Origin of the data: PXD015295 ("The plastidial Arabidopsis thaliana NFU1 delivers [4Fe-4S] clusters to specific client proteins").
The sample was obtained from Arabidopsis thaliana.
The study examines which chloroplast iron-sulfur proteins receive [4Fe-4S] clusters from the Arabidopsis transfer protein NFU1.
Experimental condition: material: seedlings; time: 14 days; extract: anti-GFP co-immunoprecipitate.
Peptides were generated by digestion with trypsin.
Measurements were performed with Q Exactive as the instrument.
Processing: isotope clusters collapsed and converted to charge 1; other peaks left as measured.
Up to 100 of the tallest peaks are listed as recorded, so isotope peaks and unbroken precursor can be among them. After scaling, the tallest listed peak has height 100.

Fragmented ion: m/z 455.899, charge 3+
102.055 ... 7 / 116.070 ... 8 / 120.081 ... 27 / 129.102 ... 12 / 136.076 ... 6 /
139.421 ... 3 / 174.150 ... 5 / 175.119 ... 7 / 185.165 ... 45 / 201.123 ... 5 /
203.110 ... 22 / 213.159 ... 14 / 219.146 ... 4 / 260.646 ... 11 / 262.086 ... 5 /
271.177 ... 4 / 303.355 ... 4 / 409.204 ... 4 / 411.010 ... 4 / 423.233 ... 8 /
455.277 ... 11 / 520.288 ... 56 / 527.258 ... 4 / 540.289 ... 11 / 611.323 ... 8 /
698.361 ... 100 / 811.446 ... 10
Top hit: NM[Oxidation]VESLGVPTFR
Match probability: 0.90
Other contenders: none found
Molecular formula: C59H96N16O19S
Share of listed intensity explained: 30%
Bonds covered: 4 of 11
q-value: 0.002
Observed mass: 1364.675 Da
Stretches of unproven order: N1-M2, V3-V8, T10-F11
Fragment annotation: immonium E at 102.055, immonium F at 120.081, y1 at 175.119, y4++ at 260.646, b2 at 262.086, y3 at 423.233, y4 at 520.288